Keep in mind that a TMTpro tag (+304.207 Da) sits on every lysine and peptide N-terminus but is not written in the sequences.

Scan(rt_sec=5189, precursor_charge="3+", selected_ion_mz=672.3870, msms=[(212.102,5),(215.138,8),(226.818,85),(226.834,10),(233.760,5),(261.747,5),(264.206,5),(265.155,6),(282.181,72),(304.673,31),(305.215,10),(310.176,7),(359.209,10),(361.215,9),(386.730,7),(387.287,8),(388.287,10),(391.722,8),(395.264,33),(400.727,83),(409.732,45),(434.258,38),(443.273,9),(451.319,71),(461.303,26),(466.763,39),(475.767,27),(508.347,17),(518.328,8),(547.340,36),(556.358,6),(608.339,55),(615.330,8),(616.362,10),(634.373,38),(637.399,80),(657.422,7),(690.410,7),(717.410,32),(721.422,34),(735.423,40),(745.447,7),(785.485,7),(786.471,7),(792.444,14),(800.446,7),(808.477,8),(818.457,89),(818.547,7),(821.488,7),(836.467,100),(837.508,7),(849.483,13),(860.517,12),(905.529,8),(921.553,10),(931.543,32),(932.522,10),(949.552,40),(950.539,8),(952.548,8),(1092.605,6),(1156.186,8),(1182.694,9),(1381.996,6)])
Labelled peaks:
y1+: 451.319
y2+: 637.399
y4+: 837.508
y5+: 952.548
b2+: 461.303
b3+: 608.339
b4+: 721.422
b5+: 849.483
b6+: 950.539
y11-H2O++: 818.457
b4-CH4SO+: 657.422
b5-CH4SO+: 785.485
b6-H2O+: 932.522
a5+: 821.488
whole tag: 305.215
Proposed sequence: GVM(ox)LQTLDSLWK
Match confidence: high, 99%
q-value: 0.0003
Observed mass: 2014.139 Da
Residues whose order the peaks leave open: G1-V2, S9-L10

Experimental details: Protease used: trypsin. The instrument was Orbitrap Fusion Lumos.